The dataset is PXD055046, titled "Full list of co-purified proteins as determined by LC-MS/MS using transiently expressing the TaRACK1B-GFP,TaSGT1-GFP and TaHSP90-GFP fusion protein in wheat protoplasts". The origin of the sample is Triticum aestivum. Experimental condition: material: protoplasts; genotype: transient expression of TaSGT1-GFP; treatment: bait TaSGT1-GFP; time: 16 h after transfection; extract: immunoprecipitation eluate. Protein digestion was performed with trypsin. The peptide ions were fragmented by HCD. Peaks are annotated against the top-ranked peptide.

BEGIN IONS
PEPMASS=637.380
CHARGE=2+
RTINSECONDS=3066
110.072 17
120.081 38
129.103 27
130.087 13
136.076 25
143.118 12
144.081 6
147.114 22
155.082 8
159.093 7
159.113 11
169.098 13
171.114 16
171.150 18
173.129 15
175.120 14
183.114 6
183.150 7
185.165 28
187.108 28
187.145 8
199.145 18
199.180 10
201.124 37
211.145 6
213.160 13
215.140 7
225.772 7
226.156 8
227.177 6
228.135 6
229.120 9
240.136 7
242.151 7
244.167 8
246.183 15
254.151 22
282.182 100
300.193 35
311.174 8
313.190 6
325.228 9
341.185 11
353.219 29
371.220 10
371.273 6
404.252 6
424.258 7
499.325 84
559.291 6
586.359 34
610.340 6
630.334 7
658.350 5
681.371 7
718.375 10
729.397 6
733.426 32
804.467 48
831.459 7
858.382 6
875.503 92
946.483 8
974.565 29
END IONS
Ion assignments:
- 120.081: immonium F
- 129.103: y1-H2O
- 130.087: y1-NH3
- 143.118: VA-CO internal
- 147.114: y1
- 155.082: PG internal
- 159.113: a2
- 169.098: b2-H2O
- 171.114: VA internal
- 171.150: VV-CO internal
- 173.129: SL-CO internal
- 183.114: SL-H2O internal
- 185.165: LV-CO internal
- 187.108: b2
- 199.145: VV internal
- 201.124: SL internal
- 213.160: LV internal
- 242.151: VAA internal
- 246.183: y2
- 254.151: PGV internal
- 282.182: b3-H2O
- 300.193: b3
- 341.185: SPGV internal
- 353.219: PGVV internal
- 499.325: y5
- 586.359: y6
- 733.426: y7
- 804.467: y8
- 875.503: y9
- 974.565: y10
Peptide matches:
1) VSLVAAFSPGVVK [99%]
Modified residues: none | Calculated mass: 1272.7442 Da | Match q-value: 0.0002 | Neutral mass: 1272.745 Da | Order not shown by the fragments: V1-S2, P9-V11